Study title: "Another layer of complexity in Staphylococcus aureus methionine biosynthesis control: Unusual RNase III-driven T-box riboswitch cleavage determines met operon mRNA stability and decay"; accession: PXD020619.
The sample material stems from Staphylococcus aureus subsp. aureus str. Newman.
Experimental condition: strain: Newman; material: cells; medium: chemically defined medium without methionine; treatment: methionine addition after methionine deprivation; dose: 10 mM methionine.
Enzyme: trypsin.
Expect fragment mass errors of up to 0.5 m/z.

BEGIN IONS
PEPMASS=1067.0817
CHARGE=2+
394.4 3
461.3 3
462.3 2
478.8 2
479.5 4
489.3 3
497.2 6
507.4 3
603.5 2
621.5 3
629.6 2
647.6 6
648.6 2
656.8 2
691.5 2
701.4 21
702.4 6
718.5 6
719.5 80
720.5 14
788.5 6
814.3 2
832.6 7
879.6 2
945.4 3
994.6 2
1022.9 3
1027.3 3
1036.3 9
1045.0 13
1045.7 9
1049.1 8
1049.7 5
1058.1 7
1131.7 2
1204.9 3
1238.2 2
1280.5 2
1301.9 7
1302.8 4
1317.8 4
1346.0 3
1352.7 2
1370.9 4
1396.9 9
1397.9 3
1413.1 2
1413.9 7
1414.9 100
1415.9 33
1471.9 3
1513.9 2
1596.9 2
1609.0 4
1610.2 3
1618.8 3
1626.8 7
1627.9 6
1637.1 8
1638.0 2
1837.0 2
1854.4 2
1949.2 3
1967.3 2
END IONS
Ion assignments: y4 (497.2), y7 (788.5), y12 (1301.9), y13 (1414.9), y15 (1626.8), b3 (394.4), b4 (507.4), b6 (719.5), b7 (832.6), b10 (1131.7), b12 (1346.0), b15 (1637.1), y13-H2O (1396.9), b4-H2O (489.3), b6-H2O (701.4), b14-H2O (1471.9), a6 (691.5), a12 (1317.8), b6 13C (720.5), y12 13C (1302.8), y13 13C (1415.9), y15 13C (1627.9), b15 13C (1638.0)
Plausible peptides:
1. R(+10)LNLPDLPTTTIGSFPQSR(+10), 99%
Monoisotopic mass: 2132.1493 Da; Share of listed intensity explained: 68%; From protein: 5-methyltetrahydropteroyltriglutamate--homocysteine methyltransferase (metE, A6QE38); Observed mass: 2132.149 Da; Stretches of unproven order: R1-N3, P5-D6, P8-T10, T11-I12, G13-F15, P16-R19